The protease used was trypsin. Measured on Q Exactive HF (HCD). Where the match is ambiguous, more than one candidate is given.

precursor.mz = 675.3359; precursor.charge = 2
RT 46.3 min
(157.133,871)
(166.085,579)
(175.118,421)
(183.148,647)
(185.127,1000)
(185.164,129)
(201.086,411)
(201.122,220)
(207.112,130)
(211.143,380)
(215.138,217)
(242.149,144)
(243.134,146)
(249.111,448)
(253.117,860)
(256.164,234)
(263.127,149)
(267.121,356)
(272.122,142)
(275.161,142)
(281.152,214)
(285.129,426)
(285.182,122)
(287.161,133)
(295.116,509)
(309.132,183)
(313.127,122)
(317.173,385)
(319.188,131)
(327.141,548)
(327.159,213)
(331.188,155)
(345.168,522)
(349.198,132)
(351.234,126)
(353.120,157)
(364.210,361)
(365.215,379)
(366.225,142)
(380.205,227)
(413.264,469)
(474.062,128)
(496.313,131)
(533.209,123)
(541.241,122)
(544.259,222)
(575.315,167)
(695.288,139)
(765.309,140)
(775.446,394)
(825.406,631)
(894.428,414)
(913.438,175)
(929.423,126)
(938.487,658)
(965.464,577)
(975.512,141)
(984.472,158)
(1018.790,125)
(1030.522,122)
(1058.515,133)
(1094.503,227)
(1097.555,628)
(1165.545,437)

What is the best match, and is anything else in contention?
ALAEAAREN(deam)GLSF, good

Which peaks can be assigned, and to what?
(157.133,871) [a2]
(166.085,579) [y1]
(175.118,421) [none]
(183.148,647) [none]
(185.127,1000) [b2]
(185.164,129) [none]
(201.086,411) [none]
(201.122,220) [none]
(207.112,130) [none]
(211.143,380) [none]
(215.138,217) [none]
(242.149,144) [none]
(243.134,146) [none]
(249.111,448) [none]
(253.117,860) [y2]
(256.164,234) [b3]
(263.127,149) [none]
(267.121,356) [none]
(272.122,142) [internal AEA]
(275.161,142) [none]
(281.152,214) [none]
(285.129,426) [none]
(285.182,122) [none]
(287.161,133) [none]
(295.116,509) [none]
(309.132,183) [none]
(313.127,122) [none]
(317.173,385) [none]
(319.188,131) [none]
(327.141,548) [none]
(327.159,213) [none]
(331.188,155) [none]
(345.168,522) [none]
(349.198,132) [none]
(351.234,126) [none]
(353.120,157) [none]
(364.210,361) [none]
(365.215,379) [none]
(366.225,142) [none]
(380.205,227) [none]
(413.264,469) [none]
(474.062,128) [none]
(496.313,131) [none]
(533.209,123) [none]
(541.241,122) [none]
(544.259,222) [none]
(575.315,167) [none]
(695.288,139) [none]
(765.309,140) [none]
(775.446,394) [none]
(825.406,631) [none]
(894.428,414) [y8]
(913.438,175) [none]
(929.423,126) [none]
(938.487,658) [none]
(965.464,577) [y9]
(975.512,141) [none]
(984.472,158) [b10]
(1018.790,125) [none]
(1030.522,122) [none]
(1058.515,133) [none]
(1094.503,227) [y10]
(1097.555,628) [b11]
(1165.545,437) [y11]